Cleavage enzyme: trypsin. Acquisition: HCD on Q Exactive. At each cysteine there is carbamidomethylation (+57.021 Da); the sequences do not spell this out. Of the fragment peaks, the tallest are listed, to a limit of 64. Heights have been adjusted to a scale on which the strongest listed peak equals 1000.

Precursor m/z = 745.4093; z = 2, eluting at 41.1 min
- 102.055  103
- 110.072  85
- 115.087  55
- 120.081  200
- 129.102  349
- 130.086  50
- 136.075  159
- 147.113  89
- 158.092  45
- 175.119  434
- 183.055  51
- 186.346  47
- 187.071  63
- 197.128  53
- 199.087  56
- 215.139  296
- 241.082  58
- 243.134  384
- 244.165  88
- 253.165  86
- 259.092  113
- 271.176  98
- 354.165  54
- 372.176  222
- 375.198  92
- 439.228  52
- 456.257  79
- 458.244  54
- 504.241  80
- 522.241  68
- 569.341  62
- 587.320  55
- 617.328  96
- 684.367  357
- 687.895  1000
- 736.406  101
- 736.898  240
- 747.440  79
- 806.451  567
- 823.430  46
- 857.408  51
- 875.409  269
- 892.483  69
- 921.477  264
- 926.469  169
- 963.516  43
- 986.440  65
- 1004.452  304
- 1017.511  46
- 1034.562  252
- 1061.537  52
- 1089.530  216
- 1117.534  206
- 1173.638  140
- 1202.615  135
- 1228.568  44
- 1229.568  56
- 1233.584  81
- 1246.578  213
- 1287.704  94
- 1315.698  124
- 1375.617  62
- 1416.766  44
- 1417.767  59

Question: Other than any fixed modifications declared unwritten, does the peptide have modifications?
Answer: No reportable modification.

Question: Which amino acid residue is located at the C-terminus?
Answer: R = arginine.

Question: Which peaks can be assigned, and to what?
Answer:
mz,ion
175.119,y1 +R
806.451,y7
921.477,y8 +D
1034.562,y9 +I
687.895,y12++ +AIR
187.071,b2 +DA
456.257,b4 +IR
569.341,b5 +I
684.367,b6 +D
926.469,b9 +GGQ
1089.530,b10 +Y
1202.615,b11 +I
1315.698,b12 +L
158.092,y1-NH3
271.176,y2-NH3
1173.638,y10-NH3
587.320,y10-NH3++
439.228,b4-NH3
1061.537,a10
1287.704,a12
736.406,precursor-H2O++
736.898,precursor-NH3++
136.075,imm. Y

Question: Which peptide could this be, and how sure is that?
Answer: DAIRIDGGQYILR
Est. probability: 99%

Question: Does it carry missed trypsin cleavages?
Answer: The enzyme failed to cut after R4, giving a count of 1.

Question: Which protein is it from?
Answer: Titin (TTN, Q8WZ42), residues 24614 to 24626.

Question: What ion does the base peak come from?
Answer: The ion observed at m/z 687.895 is y12++. It represents the last 12 residues (AIRIDGGQYILR), charge 2+.

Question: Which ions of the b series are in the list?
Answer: b2, b4, b5, b6, b9, b10, b11 and b12.